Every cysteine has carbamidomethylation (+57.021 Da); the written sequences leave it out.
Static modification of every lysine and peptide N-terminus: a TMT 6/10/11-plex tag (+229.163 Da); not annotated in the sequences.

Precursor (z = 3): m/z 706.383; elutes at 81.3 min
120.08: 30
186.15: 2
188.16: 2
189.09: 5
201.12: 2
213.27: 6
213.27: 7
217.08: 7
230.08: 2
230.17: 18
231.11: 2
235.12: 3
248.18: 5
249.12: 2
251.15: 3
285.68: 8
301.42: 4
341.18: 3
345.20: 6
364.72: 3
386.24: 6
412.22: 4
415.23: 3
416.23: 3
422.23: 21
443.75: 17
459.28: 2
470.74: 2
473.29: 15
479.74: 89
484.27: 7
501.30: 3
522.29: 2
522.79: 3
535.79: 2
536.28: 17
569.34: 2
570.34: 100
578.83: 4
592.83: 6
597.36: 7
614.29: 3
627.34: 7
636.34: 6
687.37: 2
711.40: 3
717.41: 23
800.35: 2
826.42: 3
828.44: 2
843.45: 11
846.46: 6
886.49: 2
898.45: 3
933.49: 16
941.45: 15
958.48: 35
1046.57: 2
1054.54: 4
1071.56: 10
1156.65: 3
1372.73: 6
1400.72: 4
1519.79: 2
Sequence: DRINDDLISEFPD(-h2o)K
Match confidence: 0.90
Modified residues: dehydration on D13 | Theoretical neutral mass: 2116.1206 Da | Intensity explained: 83% | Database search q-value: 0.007 | Protein match: Disks large homolog 2 (Dlg2, Q91XM9) | Species: Mus musculus | Measured neutral mass: 2116.127 Da
Ion assignments: 120.08 [imm F]; 189.09 [internal SE-CO]; 201.12 [internal IS]; 217.08 [internal SE]; 230.08 [internal ND]; 230.17 [tag ion]; 251.15 [b2^2+]; 285.68 [y3^2+]; 345.20 [b1]; 364.72 [b4^2+]; 422.23 [b5^2+]; 470.74 [b6-H2O^2+]; 473.29 [y2]; 479.74 [b6^2+]; 484.27 [b2-NH3]; 501.30 [b2]; 536.28 [b7^2+]; 570.34 [y3]; 592.83 [b8^2+]; 597.36 [b3-NH3]; 627.34 [b9-H2O^2+]; 636.34 [b9^2+]; 711.40 [b4-NH3]; 717.41 [y4]; 826.42 [b5-NH3]; 828.44 [y5-H2O]; 843.45 [b5]; 846.46 [y5]; 933.49 [y6]; 941.45 [b6-NH3]; 958.48 [b6]; 1046.57 [y7]; 1054.54 [b7-NH3]; 1071.56 [b7]; 1372.73 [a10]; 1400.72 [b10]

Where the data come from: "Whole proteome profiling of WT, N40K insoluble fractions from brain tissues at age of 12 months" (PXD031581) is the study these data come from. This one is from Mus musculus. Conditions of this sample: run type: fraction series; material: hippocampus; time: 12 months of age; extract: RIPA-insoluble fraction (8 M urea, 2% SDS); tmt mix: wild type and N40K transgenic; fraction: 30. Cleavage enzyme: trypsin. MS/MS on Q Exactive HF, fragmentation by HCD.